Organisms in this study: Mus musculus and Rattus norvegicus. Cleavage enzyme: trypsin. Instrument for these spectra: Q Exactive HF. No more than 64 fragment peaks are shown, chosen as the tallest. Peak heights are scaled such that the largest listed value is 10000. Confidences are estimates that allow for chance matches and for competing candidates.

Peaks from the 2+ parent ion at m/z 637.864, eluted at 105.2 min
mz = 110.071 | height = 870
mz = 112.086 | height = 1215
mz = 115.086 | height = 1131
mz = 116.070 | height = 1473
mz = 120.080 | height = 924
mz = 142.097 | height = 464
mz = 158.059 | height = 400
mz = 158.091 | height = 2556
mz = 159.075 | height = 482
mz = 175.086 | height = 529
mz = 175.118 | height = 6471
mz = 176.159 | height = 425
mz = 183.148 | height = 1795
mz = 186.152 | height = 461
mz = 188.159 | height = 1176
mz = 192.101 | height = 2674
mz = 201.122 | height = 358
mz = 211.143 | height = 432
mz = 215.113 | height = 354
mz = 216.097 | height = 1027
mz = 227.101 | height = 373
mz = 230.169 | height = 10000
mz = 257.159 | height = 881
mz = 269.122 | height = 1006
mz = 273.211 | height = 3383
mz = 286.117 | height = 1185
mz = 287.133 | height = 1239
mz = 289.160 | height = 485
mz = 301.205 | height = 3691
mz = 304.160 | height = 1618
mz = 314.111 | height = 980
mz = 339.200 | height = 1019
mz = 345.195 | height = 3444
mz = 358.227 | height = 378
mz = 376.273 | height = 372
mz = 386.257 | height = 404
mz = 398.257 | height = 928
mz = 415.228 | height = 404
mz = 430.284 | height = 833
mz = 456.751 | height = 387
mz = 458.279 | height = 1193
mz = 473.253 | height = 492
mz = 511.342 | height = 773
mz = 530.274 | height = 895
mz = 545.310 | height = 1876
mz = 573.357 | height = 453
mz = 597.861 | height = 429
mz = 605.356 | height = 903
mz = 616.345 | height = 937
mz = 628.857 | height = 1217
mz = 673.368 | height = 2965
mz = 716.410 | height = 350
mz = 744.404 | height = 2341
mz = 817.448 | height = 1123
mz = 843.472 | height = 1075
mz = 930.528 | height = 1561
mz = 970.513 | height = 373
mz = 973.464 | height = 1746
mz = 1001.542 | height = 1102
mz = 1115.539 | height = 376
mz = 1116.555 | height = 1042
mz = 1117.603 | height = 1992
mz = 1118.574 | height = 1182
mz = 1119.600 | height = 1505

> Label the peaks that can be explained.
y1 +R 175.118
y9 817.448
y10 +L 930.528
b1 +(tmt)-D 345.195
b2 +L 458.279
b3 +S 545.310
b4 +A 616.345
b5 +G 673.368
b6 +A 744.404
b7 +V 843.472
b9 +SA 1001.542
y1-NH3 158.091
y2-NH3 257.159
y4-NH3 415.228
a2 430.284
a6 716.410
prec-H2O(2+) 628.857
SAG internal 216.097
SAGA internal 287.133
imm R-NH3 112.086
tag ion 230.169

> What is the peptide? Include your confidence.
(tmt)-DLSAGAVSAVR [0.99]

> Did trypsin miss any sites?
Zero.

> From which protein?
Isoaspartyl peptidase/L-asparaginase (Asrgl1, Q8C0M9, Mus musculus), residues 103 to 113 (shared; other genes: 1).